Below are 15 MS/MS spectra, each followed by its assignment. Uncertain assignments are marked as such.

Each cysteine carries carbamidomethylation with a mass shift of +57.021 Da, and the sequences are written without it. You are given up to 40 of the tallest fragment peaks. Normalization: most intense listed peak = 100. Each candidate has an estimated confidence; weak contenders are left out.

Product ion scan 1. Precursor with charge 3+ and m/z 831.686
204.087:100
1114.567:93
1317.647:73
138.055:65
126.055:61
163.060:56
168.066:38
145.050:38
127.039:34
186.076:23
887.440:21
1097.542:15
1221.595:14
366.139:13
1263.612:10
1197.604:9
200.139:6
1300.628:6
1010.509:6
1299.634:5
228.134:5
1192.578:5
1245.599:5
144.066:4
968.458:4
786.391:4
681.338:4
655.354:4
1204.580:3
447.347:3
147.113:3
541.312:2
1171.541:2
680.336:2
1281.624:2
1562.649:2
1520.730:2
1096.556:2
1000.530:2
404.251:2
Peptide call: NITMNHTGVK with an N-glycan of composition HexNAc2Hex6 (+1378.476 Da) (unlocalised) [90%]
Fragment matches:
204.087:100 "oxonium HexNAc"
1114.567:93 "Y0"
1317.647:73 "Y1"
138.055:65 "oxonium HexNAc fragment"
126.055:61 "unassigned"
163.060:56 "unassigned"
168.066:38 "oxonium HexNAc-2H2O"
145.050:38 "unassigned"
127.039:34 "unassigned"
186.076:23 "oxonium HexNAc-H2O"
887.440:21 "y(8)"
1097.542:15 "unassigned"
1221.595:14 "unassigned"
366.139:13 "oxonium HexHexNAc"
1263.612:10 "unassigned"
1197.604:9 "unassigned"
200.139:6 "a(2)"
1300.628:6 "unassigned"
1010.509:6 "unassigned"
1299.634:5 "unassigned"
228.134:5 "b(2)"
1192.578:5 "unassigned"
1245.599:5 "unassigned"
144.066:4 "oxonium HexNAc fragment"
968.458:4 "b(9)"
786.391:4 "y(7)"
681.338:4 "unassigned"
655.354:4 "y(6)"
1204.580:3 "unassigned"
447.347:3 "unassigned"
147.113:3 "y(1)"
541.312:2 "y(5)"
1171.541:2 "unassigned"
680.336:2 "unassigned"
1281.624:2 "unassigned"
1562.649:2 "unassigned"
1520.730:2 "Y2"
1096.556:2 "unassigned"
1000.530:2 "y(9)"
404.251:2 "y(4)"

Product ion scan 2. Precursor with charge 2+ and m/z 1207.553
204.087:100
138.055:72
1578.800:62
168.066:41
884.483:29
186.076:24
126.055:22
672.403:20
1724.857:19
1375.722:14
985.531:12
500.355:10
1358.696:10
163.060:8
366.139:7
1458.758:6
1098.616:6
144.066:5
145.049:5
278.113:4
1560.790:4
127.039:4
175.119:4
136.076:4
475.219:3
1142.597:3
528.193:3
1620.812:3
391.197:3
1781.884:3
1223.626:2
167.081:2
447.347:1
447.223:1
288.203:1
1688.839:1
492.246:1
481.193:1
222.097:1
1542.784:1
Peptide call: YN[Glycan:HexNAc2Hex3Fuc1]ITPDGDLVIR [90%]
Mods: an N-glycan of composition HexNAc2Hex3Fuc1 on N2
Chemical formula: C101H164N18O49
Bonds covered: 7 of 11
Residues whose order the peaks leave open: Y1-N2, P5-D6, G7-D8, L9-V10
Fragment matches:
204.087:100 "oxonium HexNAc"
138.055:72 "oxonium HexNAc fragment"
1578.800:62 "Y1"
168.066:41 "oxonium HexNAc-2H2O"
884.483:29 "y(8)"
186.076:24 "oxonium HexNAc-H2O"
126.055:22 "unassigned"
672.403:20 "y(6)"
1724.857:19 "Y1+Fuc"
1375.722:14 "Y0"
985.531:12 "y(9)"
500.355:10 "y(4)"
1358.696:10 "unassigned"
163.060:8 "unassigned"
366.139:7 "oxonium HexHexNAc"
1458.758:6 "unassigned"
1098.616:6 "y(10)"
144.066:5 "oxonium HexNAc fragment"
145.049:5 "unassigned"
278.113:4 "b(2)"
1560.790:4 "unassigned"
127.039:4 "unassigned"
175.119:4 "y(1)"
136.076:4 "immonium Y"
475.219:3 "b(4)-NH3"
1142.597:3 "unassigned"
528.193:3 "oxonium Hex2HexNAc"
1620.812:3 "unassigned"
391.197:3 "b(3)"
1781.884:3 "Y2"
1223.626:2 "unassigned"
167.081:2 "unassigned"
447.347:1 "unassigned"
447.223:1 "unassigned"
288.203:1 "y(2)"
1688.839:1 "unassigned"
492.246:1 "b(4)"
481.193:1 "unassigned"
222.097:1 "unassigned"
1542.784:1 "unassigned"

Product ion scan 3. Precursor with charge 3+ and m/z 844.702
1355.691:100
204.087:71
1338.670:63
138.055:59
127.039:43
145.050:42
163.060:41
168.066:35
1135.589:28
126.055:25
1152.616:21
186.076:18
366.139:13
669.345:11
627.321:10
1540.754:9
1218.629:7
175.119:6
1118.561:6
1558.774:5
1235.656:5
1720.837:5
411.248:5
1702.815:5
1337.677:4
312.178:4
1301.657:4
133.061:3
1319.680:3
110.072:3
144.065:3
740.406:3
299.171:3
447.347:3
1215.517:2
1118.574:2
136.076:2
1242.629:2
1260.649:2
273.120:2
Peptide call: QGIN[Glycan:HexNAc2Hex6]ISEVHR with an M+1 precursor [90%]
Mods: an N-glycan of composition HexNAc2Hex6 on N4
Chemical formula: C100H167N19O56
Bonds covered: 6 of 9
Residues whose order the peaks leave open: Q1-I3, S6-E7
Fragment matches:
1355.691:100 "Y1"
204.087:71 "oxonium HexNAc"
1338.670:63 "unassigned"
138.055:59 "oxonium HexNAc fragment"
127.039:43 "unassigned"
145.050:42 "unassigned"
163.060:41 "unassigned"
168.066:35 "oxonium HexNAc-2H2O"
1135.589:28 "unassigned"
126.055:25 "unassigned"
1152.616:21 "Y0"
186.076:18 "oxonium HexNAc-H2O"
366.139:13 "oxonium HexHexNAc"
669.345:11 "unassigned"
627.321:10 "y(5)"
1540.754:9 "unassigned"
1218.629:7 "unassigned"
175.119:6 "y(1)"
1118.561:6 "unassigned"
1558.774:5 "Y2"
1235.656:5 "unassigned"
1720.837:5 "Y3"
411.248:5 "y(3)"
1702.815:5 "unassigned"
1337.677:4 "unassigned"
312.178:4 "y(2)"
1301.657:4 "unassigned"
133.061:3 "unassigned"
1319.680:3 "unassigned"
110.072:3 "immonium H"
144.065:3 "oxonium HexNAc fragment"
740.406:3 "y(6)"
299.171:3 "b(3)"
447.347:3 "unassigned"
1215.517:2 "unassigned"
1118.574:2 "unassigned"
136.076:2 "unassigned"
1242.629:2 "unassigned"
1260.649:2 "unassigned"
273.120:2 "unassigned"

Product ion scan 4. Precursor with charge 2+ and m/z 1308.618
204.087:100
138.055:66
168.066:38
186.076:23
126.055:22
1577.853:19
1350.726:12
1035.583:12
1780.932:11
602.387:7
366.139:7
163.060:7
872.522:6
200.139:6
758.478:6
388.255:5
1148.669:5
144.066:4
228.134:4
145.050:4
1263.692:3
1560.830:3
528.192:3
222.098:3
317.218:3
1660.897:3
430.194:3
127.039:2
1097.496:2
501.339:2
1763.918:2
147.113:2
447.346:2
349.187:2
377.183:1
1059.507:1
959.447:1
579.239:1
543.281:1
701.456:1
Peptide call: NISDIYNGVTIAGIK carrying about 1038 Da of N-glycan of unsettled composition [90%]
Fragment matches:
204.087:100 "oxonium HexNAc"
138.055:66 "oxonium HexNAc fragment"
168.066:38 "oxonium HexNAc-2H2O"
186.076:23 "oxonium HexNAc-H2O"
126.055:22 "unassigned"
1577.853:19 "Y0"
1350.726:12 "y(13)"
1035.583:12 "y(10)"
1780.932:11 "Y1"
602.387:7 "y(6)"
366.139:7 "oxonium HexHexNAc"
163.060:7 "unassigned"
872.522:6 "y(9)"
200.139:6 "a(2)"
758.478:6 "y(8)"
388.255:5 "y(4)"
1148.669:5 "y(11)"
144.066:4 "oxonium HexNAc fragment"
228.134:4 "b(2)"
145.050:4 "unassigned"
1263.692:3 "y(12)"
1560.830:3 "unassigned"
528.192:3 "oxonium Hex2HexNAc"
222.098:3 "unassigned"
317.218:3 "y(3)"
1660.897:3 "unassigned"
430.194:3 "b(4)"
127.039:2 "unassigned"
1097.496:2 "unassigned"
501.339:2 "y(5)"
1763.918:2 "unassigned"
147.113:2 "y(1)"
447.346:2 "unassigned"
349.187:2 "unassigned"
377.183:1 "unassigned"
1059.507:1 "b(10)-H2O"
959.447:1 "b(9)-NH3"
579.239:1 "unassigned"
543.281:1 "b(5)"
701.456:1 "y(7)"

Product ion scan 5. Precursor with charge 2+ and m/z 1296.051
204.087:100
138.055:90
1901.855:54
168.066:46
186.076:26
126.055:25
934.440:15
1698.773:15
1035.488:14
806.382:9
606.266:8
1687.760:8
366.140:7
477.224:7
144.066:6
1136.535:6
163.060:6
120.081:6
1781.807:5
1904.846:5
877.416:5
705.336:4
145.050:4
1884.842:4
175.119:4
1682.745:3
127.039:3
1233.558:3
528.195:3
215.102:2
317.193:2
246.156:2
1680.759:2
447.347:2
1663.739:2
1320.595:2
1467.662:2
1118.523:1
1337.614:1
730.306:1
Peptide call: VDFSN[Glycan:HexNAc2Hex3]TTGATVECAAR [90%]
Mods: an N-glycan of composition HexNAc2Hex3 on N5
Chemical formula: C103H167N23O52S
Bonds covered: 13 of 15
Residues whose order the peaks leave open: V1-D2, S4-N5
Fragment matches:
204.087:100 "oxonium HexNAc"
138.055:90 "oxonium HexNAc fragment"
1901.855:54 "Y1"
168.066:46 "oxonium HexNAc-2H2O"
186.076:26 "oxonium HexNAc-H2O"
126.055:25 "unassigned"
934.440:15 "y(9)"
1698.773:15 "Y0"
1035.488:14 "y(10)"
806.382:9 "y(7)"
606.266:8 "y(5)"
1687.760:8 "unassigned"
366.140:7 "oxonium HexHexNAc"
477.224:7 "y(4)"
144.066:6 "oxonium HexNAc fragment"
1136.535:6 "y(11)"
163.060:6 "unassigned"
120.081:6 "immonium F"
1781.807:5 "unassigned"
1904.846:5 "unassigned"
877.416:5 "y(8)"
705.336:4 "y(6)"
145.050:4 "unassigned"
1884.842:4 "unassigned"
175.119:4 "y(1)"
1682.745:3 "unassigned"
127.039:3 "unassigned"
1233.558:3 "y(12)-NH3"
528.195:3 "oxonium Hex2HexNAc"
215.102:2 "b(2)"
317.193:2 "y(3)"
246.156:2 "y(2)"
1680.759:2 "unassigned"
447.347:2 "unassigned"
1663.739:2 "unassigned"
1320.595:2 "y(13)-NH3"
1467.662:2 "y(14)-NH3"
1118.523:1 "y(11)-H2O"
1337.614:1 "y(13)"
730.306:1 "unassigned"

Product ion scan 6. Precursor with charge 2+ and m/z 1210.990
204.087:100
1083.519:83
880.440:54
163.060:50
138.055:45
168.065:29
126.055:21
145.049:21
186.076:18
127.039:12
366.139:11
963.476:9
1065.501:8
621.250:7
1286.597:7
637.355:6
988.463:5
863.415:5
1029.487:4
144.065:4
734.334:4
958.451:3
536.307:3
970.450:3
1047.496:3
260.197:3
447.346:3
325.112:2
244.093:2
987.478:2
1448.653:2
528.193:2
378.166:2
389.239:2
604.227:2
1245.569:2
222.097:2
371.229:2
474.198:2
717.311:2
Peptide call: N[Glycan:HexNAc2Hex7]ETFEIK [90%]
Mods: an N-glycan of composition HexNAc2Hex7 on N1
Chemical formula: C97H157N11O59
Bonds covered: 5 of 6
Residues whose order the peaks leave open: N1-E2
Fragment matches:
204.087:100 "oxonium HexNAc"
1083.519:83 "Y1"
880.440:54 "Y0"
163.060:50 "unassigned"
138.055:45 "oxonium HexNAc fragment"
168.065:29 "oxonium HexNAc-2H2O"
126.055:21 "unassigned"
145.049:21 "unassigned"
186.076:18 "oxonium HexNAc-H2O"
127.039:12 "unassigned"
366.139:11 "oxonium HexHexNAc"
963.476:9 "unassigned"
1065.501:8 "unassigned"
621.250:7 "b(5)"
1286.597:7 "Y2"
637.355:6 "y(5)"
988.463:5 "unassigned"
863.415:5 "unassigned"
1029.487:4 "unassigned"
144.065:4 "oxonium HexNAc fragment"
734.334:4 "b(6)"
958.451:3 "unassigned"
536.307:3 "y(4)"
970.450:3 "unassigned"
1047.496:3 "unassigned"
260.197:3 "y(2)"
447.346:3 "unassigned"
325.112:2 "unassigned"
244.093:2 "b(2)"
987.478:2 "unassigned"
1448.653:2 "Y3"
528.193:2 "oxonium Hex2HexNAc"
378.166:2 "int. ETF"
389.239:2 "y(3)"
604.227:2 "b(5)-NH3"
1245.569:2 "unassigned"
222.097:2 "unassigned"
371.229:2 "y(3)-H2O"
474.198:2 "b(4)-H2O"
717.311:2 "b(6)-NH3"

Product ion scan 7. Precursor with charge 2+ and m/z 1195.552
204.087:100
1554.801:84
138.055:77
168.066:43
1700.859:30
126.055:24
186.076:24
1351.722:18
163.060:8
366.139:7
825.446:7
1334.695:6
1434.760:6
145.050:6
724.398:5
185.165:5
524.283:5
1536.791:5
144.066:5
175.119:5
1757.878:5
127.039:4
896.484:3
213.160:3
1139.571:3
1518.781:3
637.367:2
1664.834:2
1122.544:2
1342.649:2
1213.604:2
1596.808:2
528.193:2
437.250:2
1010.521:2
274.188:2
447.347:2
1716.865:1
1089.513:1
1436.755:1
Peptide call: LVEN[Glycan:HexNAc2Hex3Fuc1]ATSLSYVR [90%]
Mods: an N-glycan of composition HexNAc2Hex3Fuc1 on N4
Chemical formula: C99H164N18O49
Bonds covered: 10 of 11
Taxon: Spodoptera frugiperda
Residues whose order the peaks leave open: L1-V2
Fragment matches:
204.087:100 "oxonium HexNAc"
1554.801:84 "Y1"
138.055:77 "oxonium HexNAc fragment"
168.066:43 "oxonium HexNAc-2H2O"
1700.859:30 "Y1+Fuc"
126.055:24 "unassigned"
186.076:24 "oxonium HexNAc-H2O"
1351.722:18 "Y0"
163.060:8 "unassigned"
366.139:7 "oxonium HexHexNAc"
825.446:7 "y(7)"
1334.695:6 "unassigned"
1434.760:6 "unassigned"
145.050:6 "unassigned"
724.398:5 "y(6)"
185.165:5 "a(2)"
524.283:5 "y(4)"
1536.791:5 "unassigned"
144.066:5 "oxonium HexNAc fragment"
175.119:5 "y(1)"
1757.878:5 "Y2"
127.039:4 "unassigned"
896.484:3 "y(8)"
213.160:3 "b(2)"
1139.571:3 "y(10)"
1518.781:3 "unassigned"
637.367:2 "y(5)"
1664.834:2 "unassigned"
1122.544:2 "y(10)-NH3"
1342.649:2 "unassigned"
1213.604:2 "unassigned"
1596.808:2 "unassigned"
528.193:2 "oxonium Hex2HexNAc"
437.250:2 "y(3)"
1010.521:2 "y(9)"
274.188:2 "y(2)"
447.347:2 "unassigned"
1716.865:1 "unassigned"
1089.513:1 "unassigned"
1436.755:1 "unassigned"

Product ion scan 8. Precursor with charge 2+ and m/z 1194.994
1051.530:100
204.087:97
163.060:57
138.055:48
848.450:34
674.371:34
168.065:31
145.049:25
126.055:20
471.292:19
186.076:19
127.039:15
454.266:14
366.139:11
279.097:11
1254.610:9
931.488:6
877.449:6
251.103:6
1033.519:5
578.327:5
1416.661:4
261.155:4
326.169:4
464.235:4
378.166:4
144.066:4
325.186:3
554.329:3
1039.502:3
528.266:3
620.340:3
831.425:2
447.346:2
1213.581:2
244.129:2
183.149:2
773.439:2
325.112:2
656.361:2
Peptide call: DYVPIN[Glycan:HexNAc2Hex7]K [90%]
Mods: an N-glycan of composition HexNAc2Hex7 on N6
Chemical formula: C97H157N11O57
Bonds covered: 3 of 6
Residues whose order the peaks leave open: D1-Y2, P4-I5, N6-K7
Fragment matches:
1051.530:100 "Y1"
204.087:97 "oxonium HexNAc"
163.060:57 "unassigned"
138.055:48 "oxonium HexNAc fragment"
848.450:34 "Y0"
674.371:34 "unassigned"
168.065:31 "oxonium HexNAc-2H2O"
145.049:25 "unassigned"
126.055:20 "unassigned"
471.292:19 "y(4)"
186.076:19 "oxonium HexNAc-H2O"
127.039:15 "unassigned"
454.266:14 "y(4)-NH3"
366.139:11 "oxonium HexHexNAc"
279.097:11 "b(2)"
1254.610:9 "Y2"
931.488:6 "unassigned"
877.449:6 "unassigned"
251.103:6 "a(2)"
1033.519:5 "unassigned"
578.327:5 "unassigned"
1416.661:4 "Y3"
261.155:4 "y(2)"
326.169:4 "unassigned"
464.235:4 "unassigned"
378.166:4 "b(3)"
144.066:4 "oxonium HexNAc fragment"
325.186:3 "int. PIN"
554.329:3 "unassigned"
1039.502:3 "unassigned"
528.266:3 "unassigned"
620.340:3 "unassigned"
831.425:2 "unassigned"
447.346:2 "unassigned"
1213.581:2 "unassigned"
244.129:2 "y(2)-NH3"
183.149:2 "unassigned"
773.439:2 "unassigned"
325.112:2 "unassigned"
656.361:2 "unassigned"

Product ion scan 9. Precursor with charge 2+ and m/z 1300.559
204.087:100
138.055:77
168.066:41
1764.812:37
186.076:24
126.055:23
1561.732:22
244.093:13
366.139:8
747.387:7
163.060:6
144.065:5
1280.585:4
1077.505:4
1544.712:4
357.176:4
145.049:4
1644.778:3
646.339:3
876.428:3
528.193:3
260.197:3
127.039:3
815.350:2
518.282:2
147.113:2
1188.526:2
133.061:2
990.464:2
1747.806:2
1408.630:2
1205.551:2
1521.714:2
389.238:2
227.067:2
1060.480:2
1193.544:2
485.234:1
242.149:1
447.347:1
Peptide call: DQLQSNETQEELK, glycosylated (about 1038 Da of glycan, composition uncertain) [90%]
Fragment matches:
204.087:100 "oxonium HexNAc"
138.055:77 "oxonium HexNAc fragment"
168.066:41 "oxonium HexNAc-2H2O"
1764.812:37 "Y1"
186.076:24 "oxonium HexNAc-H2O"
126.055:23 "unassigned"
1561.732:22 "Y0"
244.093:13 "b(2)"
366.139:8 "oxonium HexHexNAc"
747.387:7 "y(6)"
163.060:6 "unassigned"
144.065:5 "oxonium HexNAc fragment"
1280.585:4 "unassigned"
1077.505:4 "y(9)"
1544.712:4 "unassigned"
357.176:4 "b(3)"
145.049:4 "unassigned"
1644.778:3 "unassigned"
646.339:3 "y(5)"
876.428:3 "y(7)"
528.193:3 "oxonium Hex2HexNAc"
260.197:3 "y(2)"
127.039:3 "unassigned"
815.350:2 "b(7)"
518.282:2 "y(4)"
147.113:2 "y(1)"
1188.526:2 "y(10)-NH3"
133.061:2 "unassigned"
990.464:2 "y(8)"
1747.806:2 "unassigned"
1408.630:2 "unassigned"
1205.551:2 "y(10)"
1521.714:2 "unassigned"
389.238:2 "y(3)"
227.067:2 "b(2)-NH3"
1060.480:2 "y(9)-NH3"
1193.544:2 "unassigned"
485.234:1 "b(4)"
242.149:1 "int. QL"
447.347:1 "unassigned"

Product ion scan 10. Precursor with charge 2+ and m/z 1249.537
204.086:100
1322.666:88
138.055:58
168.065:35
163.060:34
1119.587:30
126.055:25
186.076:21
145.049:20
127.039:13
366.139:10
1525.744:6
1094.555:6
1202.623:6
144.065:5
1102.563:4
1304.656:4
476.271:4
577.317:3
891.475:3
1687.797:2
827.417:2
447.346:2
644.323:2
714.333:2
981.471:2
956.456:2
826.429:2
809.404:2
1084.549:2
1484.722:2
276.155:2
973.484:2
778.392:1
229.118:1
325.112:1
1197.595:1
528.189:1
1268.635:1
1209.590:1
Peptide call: LDISN[Glycan:HexNAc2Hex6]TSIEK [90%]
Mods: an N-glycan of composition HexNAc2Hex6 on N5
Chemical formula: C99H168N14O59
Bonds covered: 6 of 9
Residues whose order the peaks leave open: L1-D2, S4-N5, S7-I8
Fragment matches:
204.086:100 "oxonium HexNAc"
1322.666:88 "Y1"
138.055:58 "oxonium HexNAc fragment"
168.065:35 "oxonium HexNAc-2H2O"
163.060:34 "unassigned"
1119.587:30 "Y0"
126.055:25 "unassigned"
186.076:21 "oxonium HexNAc-H2O"
145.049:20 "unassigned"
127.039:13 "unassigned"
366.139:10 "oxonium HexHexNAc"
1525.744:6 "Y2"
1094.555:6 "unassigned"
1202.623:6 "unassigned"
144.065:5 "oxonium HexNAc fragment"
1102.563:4 "unassigned"
1304.656:4 "unassigned"
476.271:4 "y(4)"
577.317:3 "y(5)"
891.475:3 "y(8)"
1687.797:2 "Y3"
827.417:2 "b(8)-NH3"
447.346:2 "unassigned"
644.323:2 "b(6)"
714.333:2 "b(7)-NH3"
981.471:2 "unassigned"
956.456:2 "b(9)-NH3"
826.429:2 "b(8)-H2O"
809.404:2 "unassigned"
1084.549:2 "unassigned"
1484.722:2 "unassigned"
276.155:2 "y(2)"
973.484:2 "b(9)"
778.392:1 "y(7)"
229.118:1 "b(2)"
325.112:1 "unassigned"
1197.595:1 "unassigned"
528.189:1 "oxonium Hex2HexNAc"
1268.635:1 "unassigned"
1209.590:1 "unassigned"

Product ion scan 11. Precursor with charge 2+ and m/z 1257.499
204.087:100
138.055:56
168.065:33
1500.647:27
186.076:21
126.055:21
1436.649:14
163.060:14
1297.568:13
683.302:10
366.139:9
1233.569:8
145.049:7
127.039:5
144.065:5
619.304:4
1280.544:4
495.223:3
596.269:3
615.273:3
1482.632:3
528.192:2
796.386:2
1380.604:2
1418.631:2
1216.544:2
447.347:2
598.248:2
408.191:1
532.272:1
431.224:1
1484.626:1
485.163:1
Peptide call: DTNGN[Glycan:HexNAc2Hex5]ISTSNM[Oxidation]K [90%]
Mods: an N-glycan of composition HexNAc2Hex5 on N5 and oxidation on M11
Chemical formula: C95H160N18O58S
Bonds covered: 5 of 11
Residues whose order the peaks leave open: D1-N5, N10-K12
Fragment matches:
204.087:100 "oxonium HexNAc"
138.055:56 "oxonium HexNAc fragment"
168.065:33 "oxonium HexNAc-2H2O"
1500.647:27 "Y1"
186.076:21 "oxonium HexNAc-H2O"
126.055:21 "unassigned"
1436.649:14 "unassigned"
163.060:14 "unassigned"
1297.568:13 "Y0"
683.302:10 "y(6)"
366.139:9 "oxonium HexHexNAc"
1233.569:8 "unassigned"
145.049:7 "unassigned"
127.039:5 "unassigned"
144.065:5 "oxonium HexNAc fragment"
619.304:4 "y(6)-CH4SO"
1280.544:4 "unassigned"
495.223:3 "y(4)"
596.269:3 "y(5)"
615.273:3 "b(6)"
1482.632:3 "unassigned"
528.192:2 "oxonium Hex2HexNAc"
796.386:2 "y(7)"
1380.604:2 "unassigned"
1418.631:2 "unassigned"
1216.544:2 "unassigned"
447.347:2 "unassigned"
598.248:2 "b(6)-NH3"
408.191:1 "y(3)"
532.272:1 "y(5)-CH4SO"
431.224:1 "y(4)-CH4SO"
1484.626:1 "unassigned"
485.163:1 "b(5)-NH3"

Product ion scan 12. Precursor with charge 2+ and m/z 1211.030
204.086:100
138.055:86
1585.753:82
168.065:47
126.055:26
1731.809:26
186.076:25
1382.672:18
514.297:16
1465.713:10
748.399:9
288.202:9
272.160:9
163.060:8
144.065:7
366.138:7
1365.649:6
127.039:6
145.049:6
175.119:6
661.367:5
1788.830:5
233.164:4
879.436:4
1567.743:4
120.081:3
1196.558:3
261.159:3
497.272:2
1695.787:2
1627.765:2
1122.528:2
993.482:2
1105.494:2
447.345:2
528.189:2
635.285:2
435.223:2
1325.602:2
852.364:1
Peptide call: IFEN[Glycan:HexNAc2Hex3Fuc1]MSFPELR [90%]
Mods: an N-glycan of composition HexNAc2Hex3Fuc1 on N4
Chemical formula: C103H161N17O47S
Bonds covered: 8 of 10
Residues whose order the peaks leave open: I1-F2, P8-E9
Fragment matches:
204.086:100 "oxonium HexNAc"
138.055:86 "oxonium HexNAc fragment"
1585.753:82 "Y1"
168.065:47 "oxonium HexNAc-2H2O"
126.055:26 "unassigned"
1731.809:26 "Y1+Fuc"
186.076:25 "oxonium HexNAc-H2O"
1382.672:18 "Y0"
514.297:16 "y(4)"
1465.713:10 "unassigned"
748.399:9 "y(6)"
288.202:9 "y(2)"
272.160:9 "unassigned"
163.060:8 "unassigned"
144.065:7 "oxonium HexNAc fragment"
366.138:7 "oxonium HexHexNAc"
1365.649:6 "unassigned"
127.039:6 "unassigned"
145.049:6 "unassigned"
175.119:6 "y(1)"
661.367:5 "y(5)"
1788.830:5 "Y2"
233.164:4 "a(2)"
879.436:4 "y(7)"
1567.743:4 "unassigned"
120.081:3 "immonium F"
1196.558:3 "unassigned"
261.159:3 "b(2)"
497.272:2 "y(4)-NH3"
1695.787:2 "unassigned"
1627.765:2 "unassigned"
1122.528:2 "y(9)"
993.482:2 "y(8)"
1105.494:2 "y(9)-NH3"
447.345:2 "unassigned"
528.189:2 "oxonium Hex2HexNAc"
635.285:2 "b(5)"
435.223:2 "unassigned"
1325.602:2 "unassigned"
852.364:1 "b(7)-NH3"

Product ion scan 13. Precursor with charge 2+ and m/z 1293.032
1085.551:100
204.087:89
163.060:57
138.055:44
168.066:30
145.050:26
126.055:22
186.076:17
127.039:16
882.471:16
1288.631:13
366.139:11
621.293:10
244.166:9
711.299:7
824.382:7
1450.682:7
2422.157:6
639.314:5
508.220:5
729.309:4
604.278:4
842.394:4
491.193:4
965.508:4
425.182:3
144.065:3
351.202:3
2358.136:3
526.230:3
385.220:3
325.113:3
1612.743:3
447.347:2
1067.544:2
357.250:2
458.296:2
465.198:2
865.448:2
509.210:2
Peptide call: FN[Glycan:HexNAc2Hex8]YTIPK [90%]
Mods: an N-glycan of composition HexNAc2Hex8 on N2
Chemical formula: C107H169N11O61
Bonds covered: 3 of 6
Residues whose order the peaks leave open: F1-Y3, P6-K7
Fragment matches:
1085.551:100 "Y1"
204.087:89 "oxonium HexNAc"
163.060:57 "unassigned"
138.055:44 "oxonium HexNAc fragment"
168.066:30 "oxonium HexNAc-2H2O"
145.050:26 "unassigned"
126.055:22 "unassigned"
186.076:17 "oxonium HexNAc-H2O"
127.039:16 "unassigned"
882.471:16 "Y0"
1288.631:13 "Y2"
366.139:11 "oxonium HexHexNAc"
621.293:10 "unassigned"
244.166:9 "y(2)"
711.299:7 "unassigned"
824.382:7 "unassigned"
1450.682:7 "Y3"
2422.157:6 "unassigned"
639.314:5 "b(5)"
508.220:5 "b(4)-H2O"
729.309:4 "unassigned"
604.278:4 "unassigned"
842.394:4 "unassigned"
491.193:4 "unassigned"
965.508:4 "unassigned"
425.182:3 "b(3)"
144.065:3 "oxonium HexNAc fragment"
351.202:3 "unassigned"
2358.136:3 "unassigned"
526.230:3 "b(4)"
385.220:3 "unassigned"
325.113:3 "unassigned"
1612.743:3 "Y4"
447.347:2 "unassigned"
1067.544:2 "unassigned"
357.250:2 "y(3)"
458.296:2 "y(4)"
465.198:2 "unassigned"
865.448:2 "unassigned"
509.210:2 "unassigned"

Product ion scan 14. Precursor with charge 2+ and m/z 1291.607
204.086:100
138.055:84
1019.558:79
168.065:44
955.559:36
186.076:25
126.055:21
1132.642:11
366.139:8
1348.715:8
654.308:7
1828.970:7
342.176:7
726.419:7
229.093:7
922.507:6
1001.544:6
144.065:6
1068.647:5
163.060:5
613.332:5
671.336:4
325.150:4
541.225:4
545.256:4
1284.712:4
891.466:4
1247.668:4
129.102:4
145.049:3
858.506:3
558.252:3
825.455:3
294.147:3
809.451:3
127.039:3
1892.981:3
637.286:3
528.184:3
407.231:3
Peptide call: no reliable match

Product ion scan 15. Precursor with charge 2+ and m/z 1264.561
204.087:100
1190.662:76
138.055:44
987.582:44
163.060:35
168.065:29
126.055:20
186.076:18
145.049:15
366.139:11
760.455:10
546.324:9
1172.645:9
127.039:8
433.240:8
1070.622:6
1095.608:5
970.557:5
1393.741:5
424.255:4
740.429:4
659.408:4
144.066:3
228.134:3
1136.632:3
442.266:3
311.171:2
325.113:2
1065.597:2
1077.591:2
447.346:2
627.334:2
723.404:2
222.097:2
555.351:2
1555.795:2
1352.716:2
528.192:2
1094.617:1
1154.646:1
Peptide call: NITIINATK with an N-glycan of composition HexNAc2Hex7 (+1540.529 Da) (unlocalised) [90%]
Fragment matches:
204.087:100 "oxonium HexNAc"
1190.662:76 "Y1"
138.055:44 "oxonium HexNAc fragment"
987.582:44 "Y0"
163.060:35 "unassigned"
168.065:29 "oxonium HexNAc-2H2O"
126.055:20 "unassigned"
186.076:18 "oxonium HexNAc-H2O"
145.049:15 "unassigned"
366.139:11 "oxonium HexHexNAc"
760.455:10 "y(7)"
546.324:9 "y(5)"
1172.645:9 "unassigned"
127.039:8 "unassigned"
433.240:8 "y(4)"
1070.622:6 "unassigned"
1095.608:5 "unassigned"
970.557:5 "unassigned"
1393.741:5 "Y2"
424.255:4 "b(4)-H2O"
740.429:4 "b(7)"
659.408:4 "y(6)"
144.066:3 "oxonium HexNAc fragment"
228.134:3 "b(2)"
1136.632:3 "unassigned"
442.266:3 "b(4)"
311.171:2 "b(3)-H2O"
325.113:2 "unassigned"
1065.597:2 "unassigned"
1077.591:2 "unassigned"
447.346:2 "unassigned"
627.334:2 "unassigned"
723.404:2 "b(7)-NH3"
222.097:2 "unassigned"
555.351:2 "b(5)"
1555.795:2 "Y3"
1352.716:2 "unassigned"
528.192:2 "oxonium Hex2HexNAc"
1094.617:1 "unassigned"
1154.646:1 "unassigned"

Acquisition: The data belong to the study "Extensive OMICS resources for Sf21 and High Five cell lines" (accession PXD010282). The study covers Spodoptera frugiperda and Trichoplusia ni. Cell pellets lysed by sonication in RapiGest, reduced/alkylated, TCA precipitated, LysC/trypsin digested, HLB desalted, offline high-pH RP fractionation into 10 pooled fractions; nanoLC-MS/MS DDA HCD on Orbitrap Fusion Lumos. Protein digestion was performed with trypsin. The peak lists were processed by MaxQuant, which moves fragments of known charge to their 1+ m/z.